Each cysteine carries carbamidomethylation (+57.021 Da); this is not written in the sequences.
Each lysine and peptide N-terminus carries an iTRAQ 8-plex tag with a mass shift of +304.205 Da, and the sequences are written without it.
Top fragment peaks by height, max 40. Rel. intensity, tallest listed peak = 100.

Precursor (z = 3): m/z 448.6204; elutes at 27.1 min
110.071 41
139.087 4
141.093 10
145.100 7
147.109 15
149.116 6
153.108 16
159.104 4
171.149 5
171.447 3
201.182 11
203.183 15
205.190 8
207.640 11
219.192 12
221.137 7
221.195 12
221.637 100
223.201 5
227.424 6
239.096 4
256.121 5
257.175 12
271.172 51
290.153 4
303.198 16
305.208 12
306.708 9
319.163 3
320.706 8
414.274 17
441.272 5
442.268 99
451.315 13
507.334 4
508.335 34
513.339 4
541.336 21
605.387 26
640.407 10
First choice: HVVVPGK (very likely)
Elemental formula: C48[13C]14H106N16[15N]2O14
Calculated mass: 1342.8546 Da
Error: -11.3 ppm
Matched intensity: 69%
Backbone bonds with an ion: 6 of 6
Precursor neutral mass: 1342.839 Da
Order not shown by the fragments: none
Peak identities: 110.071 (H immonium) | 221.637 (b(1)++) | 271.172 (b(2)++) | 303.198 (y(3)++) | 305.208 (tag ion) | 320.706 (b(3)++) | 414.274 (a(1)+) | 442.268 (b(1)+) | 451.315 (y(1)+) | 508.335 (y(2)+) | 513.339 (a(2)+) | 541.336 (b(2)+) | 605.387 (y(3)+) | 640.407 (b(3)+)

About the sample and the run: The sample was sourced from Capra hircus. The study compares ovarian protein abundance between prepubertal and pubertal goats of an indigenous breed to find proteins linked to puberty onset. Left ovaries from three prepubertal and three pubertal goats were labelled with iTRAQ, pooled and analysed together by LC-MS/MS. Sample details: strain: Anhui white goat; material: ovary; itraq mix: prepubertal and pubertal ovaries. Cleavage enzyme: trypsin. The experiment used Q Exactive HF as its mass spectrometer.